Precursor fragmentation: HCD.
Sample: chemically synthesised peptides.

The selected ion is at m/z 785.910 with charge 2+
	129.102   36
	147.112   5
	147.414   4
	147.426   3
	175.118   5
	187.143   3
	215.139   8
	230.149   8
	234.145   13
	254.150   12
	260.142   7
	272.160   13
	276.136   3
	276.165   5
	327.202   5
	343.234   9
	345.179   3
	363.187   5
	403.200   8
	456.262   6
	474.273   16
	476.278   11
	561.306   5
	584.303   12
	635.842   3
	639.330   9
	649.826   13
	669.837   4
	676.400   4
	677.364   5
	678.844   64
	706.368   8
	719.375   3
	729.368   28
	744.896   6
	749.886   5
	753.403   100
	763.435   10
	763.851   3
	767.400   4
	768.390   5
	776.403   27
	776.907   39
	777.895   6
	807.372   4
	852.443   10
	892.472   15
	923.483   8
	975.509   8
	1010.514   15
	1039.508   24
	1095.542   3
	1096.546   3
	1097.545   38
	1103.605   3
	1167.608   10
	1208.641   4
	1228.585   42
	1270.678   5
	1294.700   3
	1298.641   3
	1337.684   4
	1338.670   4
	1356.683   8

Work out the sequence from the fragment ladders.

Converting the precursor at m/z 785.910 (2+) to neutral mass gives 1569.805 Da.

The y series is read from the C-terminus and starts from water plus a proton (19.018):
y1 147.112: +128.094 = K
y2 234.145: +87.033 = S
y3 363.187: +129.042 = E
y5 639.330: +276.143 = a gap, perhaps L/I + Y
y7 852.443: +213.113 = a gap, perhaps G + R, or N + V
y8 923.483: +71.040 = A
y9 1010.514: +87.031 = S
y10 1097.545: +87.031 = S
y11 1228.585: +131.040 = M
y12 1356.683: +128.098 = K
Subtract the last y ion from the whole peptide (MH+): 214.13 = a gap, perhaps L/I + T

b ladder, starting at 1.007 for a proton, read from the N-terminus:
b2 215.139: +214.132 = a gap, perhaps L/I + T
b3 343.234: +128.095 = K
b4 474.273: +131.039 = M
b5 561.306: +87.033 = S
b7 719.375: +158.069 = a gap, perhaps A + S, or G + T
b? 1095.542: +376.167 = a gap that this step does not resolve
b? 1208.641: +113.099 = L/I
b? 1337.684: +129.043 = E
The whole peptide (MH+ - H2O) lies 215.12 above the last b ion, matching a gap, perhaps K + S

The complement of y 639.330 lies 163.05 from b 1095.542: Y

That gives (214.132 Da)KMSSA(213.113 Da)YLESK; these steps do not settle the rest. Mass does not tell L from I, so L stands for either.

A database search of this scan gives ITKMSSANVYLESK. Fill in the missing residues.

Gap 214.132 -> IT (214.132)
Gap 213.113 -> NV (213.111)
Total: 1569.807 Da calculated, 1569.805 Da from the precursor.

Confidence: 0.99
Annotation:
- y12++, 678.844
- y11+, 1228.585
- precursor-H2O++, 776.907
- y10+, 1097.545
- y1-H2O+, 129.102
- y13++, 729.368
- b4+, 474.273
- y9+, 1010.514
- y2+, 234.145
- y7+, 852.443
- y5+, 639.330
- b3+, 343.234
- b2+, 215.139
- int TK, 230.149
- y12+, 1356.683
- y8+, 923.483
- int KM, 260.142
- b4-H2O+, 456.262
- y3+, 363.187
- y1+, 147.112
- b5+, 561.306
- y12-H2O+, 1338.670
- b11+, 1208.641
- y12-H2O++, 669.837
- b12+, 1337.684
- b7+, 719.375
- y3-H2O+, 345.179
- b10+ isotope, 1096.546
- b10+, 1095.542
- a2+, 187.143